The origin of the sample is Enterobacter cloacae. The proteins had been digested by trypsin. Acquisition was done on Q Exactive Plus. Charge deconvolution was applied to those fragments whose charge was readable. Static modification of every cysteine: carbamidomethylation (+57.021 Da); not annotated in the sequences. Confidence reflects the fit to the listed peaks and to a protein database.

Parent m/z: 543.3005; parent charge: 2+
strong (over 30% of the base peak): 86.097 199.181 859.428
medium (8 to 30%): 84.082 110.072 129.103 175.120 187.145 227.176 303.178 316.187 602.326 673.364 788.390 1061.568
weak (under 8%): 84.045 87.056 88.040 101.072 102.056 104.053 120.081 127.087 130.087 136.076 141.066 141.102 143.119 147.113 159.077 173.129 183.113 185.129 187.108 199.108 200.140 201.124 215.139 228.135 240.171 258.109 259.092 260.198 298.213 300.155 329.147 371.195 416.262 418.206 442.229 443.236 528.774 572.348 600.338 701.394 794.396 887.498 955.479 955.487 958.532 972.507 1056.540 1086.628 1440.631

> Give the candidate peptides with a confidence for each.
IIADAAIDAGR, probability 99%

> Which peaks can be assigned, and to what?
imm. L/I (86.097); y9 (859.428); a2 (199.181); b2 (227.176); y7 (673.364); y8 (788.390); y3 (303.178); y6 (602.326); y1 (175.120); y10 (972.507); y10-NH3 (955.487); y4 (418.206); ADA internal (258.109); IAD internal (300.155); IADA internal (371.195); IA internal (185.129); imm. D (88.040); ADAA internal (329.147); b3 (298.213)

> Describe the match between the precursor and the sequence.
The deviation from the calculated m/z of 543.3011 is -1.1 ppm.

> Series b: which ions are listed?
b2 and b3.

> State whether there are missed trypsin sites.
Count: 0.